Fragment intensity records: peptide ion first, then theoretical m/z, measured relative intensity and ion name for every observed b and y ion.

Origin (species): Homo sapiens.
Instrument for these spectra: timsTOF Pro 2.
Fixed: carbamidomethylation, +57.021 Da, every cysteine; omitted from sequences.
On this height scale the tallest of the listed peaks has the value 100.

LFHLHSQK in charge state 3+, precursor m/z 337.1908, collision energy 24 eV
(362.203, 47) <y3>
(375.206, 86) <y6^2+>
(398.219, 27) <b3>
(448.741, 84) <y7^2+>
(499.262, 62) <y4>
(612.346, 100) <y5>
(749.405, 10) <y6>

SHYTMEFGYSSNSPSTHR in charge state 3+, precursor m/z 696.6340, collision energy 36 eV
(388.162, 85) <b3>
(413.226, 91) <y3>
(489.209, 84) <b4>
(597.310, 81) <y5>
(620.250, 86) <b5>
(794.822, 10) <b14^2+>
(932.402, 100) <y16^2+>
(953.382, 73) <b8>
(972.449, 64) <y9>

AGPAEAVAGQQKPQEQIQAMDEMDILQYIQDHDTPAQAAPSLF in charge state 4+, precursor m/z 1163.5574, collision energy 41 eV
(463.255, 100) <y4>
(534.292, 24) <y5>
(605.329, 16) <y6>
(667.341, 18) <b8>
(667.347, 14) <b14^2+>
(733.388, 13) <y7>
(852.439, 21) <b17^2+>
(901.478, 2) <y9>
(951.987, 20) <b19^2+>
(980.480, 10) <b11>
(1002.525, 9) <y10>
(1017.507, 14) <b20^2+>
(1075.021, 24) <b21^2+>
(1139.542, 10) <b22^2+>
(1187.573, 15) <y21^2+>
(1369.638, 10) <y13>
(1439.689, 14) <b27^2+>

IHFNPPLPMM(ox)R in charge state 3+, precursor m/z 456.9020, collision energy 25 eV
(453.195, 87) <y3>
(486.244, 70) <y8^2+>
(512.262, 44) <b4>
(550.248, 100) <y4>
(609.314, 87) <b5>
(628.307, 54) <y10^2+>
(1047.544, 8) <b9>